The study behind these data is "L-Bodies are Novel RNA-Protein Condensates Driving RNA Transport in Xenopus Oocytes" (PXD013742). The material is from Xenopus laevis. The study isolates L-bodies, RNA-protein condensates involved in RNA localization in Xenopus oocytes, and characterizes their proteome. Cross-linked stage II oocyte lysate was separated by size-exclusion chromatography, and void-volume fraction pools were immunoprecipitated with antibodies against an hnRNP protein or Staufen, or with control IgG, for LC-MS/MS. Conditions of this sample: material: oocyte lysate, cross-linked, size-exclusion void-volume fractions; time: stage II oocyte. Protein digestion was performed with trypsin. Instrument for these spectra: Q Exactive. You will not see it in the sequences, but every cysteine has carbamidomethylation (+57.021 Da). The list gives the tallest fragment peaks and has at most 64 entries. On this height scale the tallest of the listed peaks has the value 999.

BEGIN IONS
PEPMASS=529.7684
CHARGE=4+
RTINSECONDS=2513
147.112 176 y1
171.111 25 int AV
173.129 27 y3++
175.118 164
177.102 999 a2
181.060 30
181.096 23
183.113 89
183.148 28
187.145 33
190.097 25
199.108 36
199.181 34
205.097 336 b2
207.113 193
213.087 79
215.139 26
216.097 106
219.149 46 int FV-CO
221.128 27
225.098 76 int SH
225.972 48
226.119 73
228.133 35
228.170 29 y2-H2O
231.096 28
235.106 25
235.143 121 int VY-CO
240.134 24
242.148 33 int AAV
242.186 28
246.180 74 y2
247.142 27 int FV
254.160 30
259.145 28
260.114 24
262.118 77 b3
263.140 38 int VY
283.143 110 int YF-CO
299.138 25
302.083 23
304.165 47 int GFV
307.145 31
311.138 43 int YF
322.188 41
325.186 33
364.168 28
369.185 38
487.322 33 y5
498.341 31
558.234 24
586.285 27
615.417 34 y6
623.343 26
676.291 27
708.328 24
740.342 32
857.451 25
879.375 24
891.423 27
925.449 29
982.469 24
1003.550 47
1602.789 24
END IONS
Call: GFGFVYFASHDSADKAAVVK 90%
Modified residues: none
Monoisotopic mass: 2115.0425 Da
Share of listed intensity explained: 56%
Neutral mass: 2115.044 Da